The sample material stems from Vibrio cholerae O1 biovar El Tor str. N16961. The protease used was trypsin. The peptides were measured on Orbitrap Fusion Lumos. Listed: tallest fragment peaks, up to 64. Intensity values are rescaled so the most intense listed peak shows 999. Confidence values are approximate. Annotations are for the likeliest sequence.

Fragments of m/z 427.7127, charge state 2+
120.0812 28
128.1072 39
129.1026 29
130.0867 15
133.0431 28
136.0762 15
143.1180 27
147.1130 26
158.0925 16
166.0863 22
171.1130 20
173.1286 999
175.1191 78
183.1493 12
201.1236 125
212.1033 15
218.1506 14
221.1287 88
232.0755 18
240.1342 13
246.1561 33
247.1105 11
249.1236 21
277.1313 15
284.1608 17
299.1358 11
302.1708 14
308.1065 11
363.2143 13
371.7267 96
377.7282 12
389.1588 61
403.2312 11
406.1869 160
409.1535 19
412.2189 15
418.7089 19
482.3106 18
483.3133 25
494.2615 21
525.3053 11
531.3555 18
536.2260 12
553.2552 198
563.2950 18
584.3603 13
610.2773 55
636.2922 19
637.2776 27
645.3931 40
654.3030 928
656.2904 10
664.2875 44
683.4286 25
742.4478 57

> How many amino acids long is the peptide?
Residues: 7.

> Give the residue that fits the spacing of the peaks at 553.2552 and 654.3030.
Gap 101.0478: threonine (T), residue mass 101.0477.

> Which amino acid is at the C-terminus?
It is arginine (R).

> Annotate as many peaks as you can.
175.1191: y1
246.1561: y2
406.1869: y3
553.2552: y4
277.1313: y4++
654.3030: y5
201.1236: b2
302.1708: b3
158.0925: y1-NH3
389.1588: y3-NH3
536.2260: y4-NH3
636.2922: y5-H2O
637.2776: y5-NH3
284.1608: b3-H2O
173.1286: a2
418.7089: prec-H2O++
221.1287: internal-TF-CO
232.0755: internal-C[Carbamidomethyl]A
249.1236: internal-TF
308.1065: internal-FC[Carbamidomethyl]
409.1535: internal-TFC[Carbamidomethyl]
120.0812: Imm-F
133.0431: Imm-C(cam)

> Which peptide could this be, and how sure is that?
SITFC[Carbamidomethyl]AR (99%)

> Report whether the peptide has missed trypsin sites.
There are none.